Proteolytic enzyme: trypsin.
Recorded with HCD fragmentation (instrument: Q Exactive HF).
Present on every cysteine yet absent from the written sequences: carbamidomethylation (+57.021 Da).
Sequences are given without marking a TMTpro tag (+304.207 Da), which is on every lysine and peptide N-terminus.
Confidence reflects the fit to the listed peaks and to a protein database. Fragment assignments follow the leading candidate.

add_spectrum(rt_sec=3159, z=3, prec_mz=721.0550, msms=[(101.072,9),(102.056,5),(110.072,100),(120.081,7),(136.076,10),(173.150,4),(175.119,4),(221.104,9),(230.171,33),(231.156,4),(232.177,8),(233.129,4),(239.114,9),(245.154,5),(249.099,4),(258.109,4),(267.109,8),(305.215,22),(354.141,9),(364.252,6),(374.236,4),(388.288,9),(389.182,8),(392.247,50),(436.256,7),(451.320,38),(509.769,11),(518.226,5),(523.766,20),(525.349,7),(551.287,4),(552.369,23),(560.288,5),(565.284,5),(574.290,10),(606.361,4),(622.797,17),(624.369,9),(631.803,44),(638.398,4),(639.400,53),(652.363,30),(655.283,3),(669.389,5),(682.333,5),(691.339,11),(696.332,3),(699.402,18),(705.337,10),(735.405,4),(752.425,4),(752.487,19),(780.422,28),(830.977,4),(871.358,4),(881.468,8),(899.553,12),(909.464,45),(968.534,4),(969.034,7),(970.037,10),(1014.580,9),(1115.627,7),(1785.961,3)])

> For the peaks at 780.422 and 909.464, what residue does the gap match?
It works out to 129.042, which fits glutamate (E) (residue mass 129.043).

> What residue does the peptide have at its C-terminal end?
K = lysine.

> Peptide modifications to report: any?
None.

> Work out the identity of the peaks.
101.072 imm. Q, 102.056 imm. E, 110.072 imm. H, 120.081 imm. F, 136.076 imm. Y, 221.104 internal HT-H2O, 239.114 internal HT, 249.099 internal EH-H2O, 258.109 internal QE, 267.109 internal EH, 305.215 tag ion, 354.141 internal HTD, 364.252 a(1)+, 389.182 internal PYQ, 392.247 b(1)+, 451.320 y(1)+, 518.226 internal PYQE, 523.766 b(6)++, 552.369 y(2)+, 565.284 b(7)-H2O++, 574.290 b(7)++, 622.797 b(8)-H2O++, 624.369 a(3)+, 631.803 b(8)++, 639.400 y(3)+, 652.363 b(3)+, 655.283 internal PYQEH, 696.332 b(9)-H2O++, 705.337 b(9)++, 752.425 a(4)+, 752.487 y(4)+, 780.422 b(4)+, 881.468 a(5)+, 899.553 y(5)+, 909.464 b(5)+, 1014.580 y(6)+, 1115.627 y(7)+

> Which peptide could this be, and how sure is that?
SPYQEHTDFLSTK
Confidence in the match: very high, 99%
Close rivals: none

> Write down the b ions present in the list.
b1, b3, b4, b5, b6, b7, b8 and b9.

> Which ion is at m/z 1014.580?
mz=1014.580; ion=y(6)+; description=the last 6 residues (DFLSTK), charge 1+